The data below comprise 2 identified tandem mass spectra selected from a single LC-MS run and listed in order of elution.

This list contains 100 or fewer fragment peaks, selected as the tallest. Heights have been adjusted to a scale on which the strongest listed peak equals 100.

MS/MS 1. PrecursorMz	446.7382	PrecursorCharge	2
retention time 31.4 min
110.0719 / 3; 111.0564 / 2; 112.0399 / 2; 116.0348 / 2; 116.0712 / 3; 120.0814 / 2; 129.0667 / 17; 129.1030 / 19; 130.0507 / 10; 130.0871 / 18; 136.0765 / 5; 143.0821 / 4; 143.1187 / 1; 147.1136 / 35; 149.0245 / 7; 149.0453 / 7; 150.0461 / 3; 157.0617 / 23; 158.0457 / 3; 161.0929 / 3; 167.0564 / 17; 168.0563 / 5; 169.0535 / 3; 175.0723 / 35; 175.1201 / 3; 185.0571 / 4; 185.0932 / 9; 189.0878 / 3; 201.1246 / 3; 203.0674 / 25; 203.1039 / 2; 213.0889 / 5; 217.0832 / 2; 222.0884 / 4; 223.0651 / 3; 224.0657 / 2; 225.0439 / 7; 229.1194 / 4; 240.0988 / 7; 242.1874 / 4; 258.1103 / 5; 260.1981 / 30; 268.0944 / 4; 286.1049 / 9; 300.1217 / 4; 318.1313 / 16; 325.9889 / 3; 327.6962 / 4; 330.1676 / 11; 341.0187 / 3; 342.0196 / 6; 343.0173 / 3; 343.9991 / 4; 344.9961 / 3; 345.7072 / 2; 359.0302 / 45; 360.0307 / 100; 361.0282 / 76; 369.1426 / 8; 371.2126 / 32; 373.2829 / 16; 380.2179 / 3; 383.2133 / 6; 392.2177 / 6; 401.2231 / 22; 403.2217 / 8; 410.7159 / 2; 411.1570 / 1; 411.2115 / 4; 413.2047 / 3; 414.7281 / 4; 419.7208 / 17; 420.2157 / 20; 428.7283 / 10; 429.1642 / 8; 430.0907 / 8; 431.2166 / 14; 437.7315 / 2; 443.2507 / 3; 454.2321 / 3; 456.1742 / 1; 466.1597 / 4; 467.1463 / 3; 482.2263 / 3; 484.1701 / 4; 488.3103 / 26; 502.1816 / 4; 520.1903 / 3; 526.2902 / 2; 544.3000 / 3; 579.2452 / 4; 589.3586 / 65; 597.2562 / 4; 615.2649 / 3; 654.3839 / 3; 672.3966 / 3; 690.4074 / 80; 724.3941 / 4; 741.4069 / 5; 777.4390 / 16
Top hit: N[Deamidated]STTDILK
Certainty: very high, 99%
Lower-ranked matches: nothing close
Mods: deamidation on N1
Theoretical neutral mass: 891.4549 Da
Species: Homo sapiens
Residues the ladder does not order: none
Peak annotations: 129.1030 = y1-18 | 130.0871 = y1-17 | 147.1136 = y1 | 175.0723 = a2 | 185.0571 = b2-18 | 203.0674 = b2 | 242.1874 = y2-18 | 260.1981 = y2 | 286.1049 = b3-18 | 300.1217 = int. TTD-18 | 318.1313 = int. TTD | 330.1676 = int. TDI | 345.7072 = y6^2 | 373.2829 = y3 | 380.2179 = y7-18^2 | 431.2166 = int. TTDI | 437.7315 = p-18^2 | 443.2507 = int. TDIL | 488.3103 = y4 | 502.1816 = b5-18 | 520.1903 = b5 | 589.3586 = y5 | 615.2649 = b6-18 | 672.3966 = y6-18 | 690.4074 = y6 | 777.4390 = y7

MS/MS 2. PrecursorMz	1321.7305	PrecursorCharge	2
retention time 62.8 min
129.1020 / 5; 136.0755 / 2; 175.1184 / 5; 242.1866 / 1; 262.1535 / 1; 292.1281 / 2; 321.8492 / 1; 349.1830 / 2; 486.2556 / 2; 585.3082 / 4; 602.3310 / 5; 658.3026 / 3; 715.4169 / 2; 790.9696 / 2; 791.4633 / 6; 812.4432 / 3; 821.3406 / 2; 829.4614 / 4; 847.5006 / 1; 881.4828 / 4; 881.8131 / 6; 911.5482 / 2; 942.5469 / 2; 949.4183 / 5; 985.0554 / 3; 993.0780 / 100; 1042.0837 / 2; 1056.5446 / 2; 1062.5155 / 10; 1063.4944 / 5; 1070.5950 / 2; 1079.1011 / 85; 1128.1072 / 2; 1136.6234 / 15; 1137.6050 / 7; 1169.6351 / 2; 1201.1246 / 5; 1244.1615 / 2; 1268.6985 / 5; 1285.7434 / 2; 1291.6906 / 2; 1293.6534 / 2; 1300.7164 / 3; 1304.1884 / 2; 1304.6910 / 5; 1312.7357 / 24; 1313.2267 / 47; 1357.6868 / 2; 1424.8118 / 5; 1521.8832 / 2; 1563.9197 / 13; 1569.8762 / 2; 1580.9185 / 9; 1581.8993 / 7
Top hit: LKEDGDYQLPVVVLMLNLPRSSR
Certainty: very high, 99%
Lower-ranked matches: nothing close
Mods: none
Theoretical neutral mass: 2641.4262 Da
Species: Homo sapiens
Residues the ladder does not order: L1-K2, G5-D6, P10-V12, V13-L14, P19-R20
Peak annotations: 136.0755 = immonium Y | 175.1184 = y1 | 242.1866 = b2 | 262.1535 = y2 | 292.1281 = int. YQ | 349.1830 = y3 | 486.2556 = b4 | 585.3082 = y5-17 | 602.3310 = y5 | 658.3026 = b6 | 715.4169 = y6 | 790.9696 = y14^2 | 812.4432 = y7-17 | 829.4614 = y7 | 847.5006 = y15^2 | 911.5482 = y16^2 | 942.5469 = y8 | 949.4183 = b8 | 993.0780 = y17^2 | 1042.0837 = y18-17^2 | 1056.5446 = y9-17 | 1062.5155 = b9 | 1070.5950 = y19-17^2 | 1079.1011 = y19^2 | 1128.1072 = y20-17^2 | 1136.6234 = y20^2 | 1169.6351 = y10-17 | 1201.1246 = y21^2 | 1268.6985 = y11-17 | 1285.7434 = y11 | 1312.7357 = p-18^2 | 1313.2267 = p-17^2 | 1357.6868 = b12 | 1563.9197 = y14-17 | 1569.8762 = b14 | 1580.9185 = y14

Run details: Organism of origin: Homo sapiens. The proteins had been digested by trypsin. The peptide ions were fragmented by HCD.